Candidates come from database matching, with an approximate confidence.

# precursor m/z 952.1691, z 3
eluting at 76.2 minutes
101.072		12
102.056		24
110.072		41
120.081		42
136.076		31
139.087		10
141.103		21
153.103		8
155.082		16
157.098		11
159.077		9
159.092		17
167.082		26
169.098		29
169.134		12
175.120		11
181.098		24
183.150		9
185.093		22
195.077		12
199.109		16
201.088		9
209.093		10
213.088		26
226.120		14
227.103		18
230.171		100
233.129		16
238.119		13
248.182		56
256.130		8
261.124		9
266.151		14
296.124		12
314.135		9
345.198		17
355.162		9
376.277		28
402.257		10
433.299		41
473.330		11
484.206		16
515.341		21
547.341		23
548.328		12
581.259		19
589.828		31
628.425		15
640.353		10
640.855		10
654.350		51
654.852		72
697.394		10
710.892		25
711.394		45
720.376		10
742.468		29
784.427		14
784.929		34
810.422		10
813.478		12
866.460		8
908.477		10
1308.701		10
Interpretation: (+229.16)-DK(+229.16)PTYDEIFYTLS(+79.97)PVNGK(+229.16) (prob. 50%) / (+229.16)-DK(+229.16)PTYDEIFY(+79.97)TLSPVNGK(+229.16) (prob. 30%) / (+229.16)-DK(+229.16)PTYDEIFYT(+79.97)LSPVNGK(+229.16) (prob. 10%)
Positional isomers that this scan does not fully resolve.
Neutral mass: 2853.485 Da
Labelled peaks for the leading candidate: 376.277 is y1 | 433.299 is y2 | 547.341 is y3 | 345.198 is b1 | 589.828 is b6 2+ | 654.350 is b7 2+ | 710.892 is b8 2+ | 784.427 is b9 2+ | 102.056 is Imm-E | 120.081 is Imm-F | 136.076 is Imm-Y | 230.171 is intact tag | 654.852 is b7 2+ iso1

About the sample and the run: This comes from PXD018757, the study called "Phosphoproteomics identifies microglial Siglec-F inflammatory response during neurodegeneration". Taxonomy: Mus musculus. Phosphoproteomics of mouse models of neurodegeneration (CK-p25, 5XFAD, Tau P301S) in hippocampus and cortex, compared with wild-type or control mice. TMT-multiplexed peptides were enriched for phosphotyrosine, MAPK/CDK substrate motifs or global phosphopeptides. Sample conditions: method: TMT labelled, phosphopeptide enrichment, LC-MS/MS. The peptides result from digestion with trypsin. Acquired with HCD fragmentation.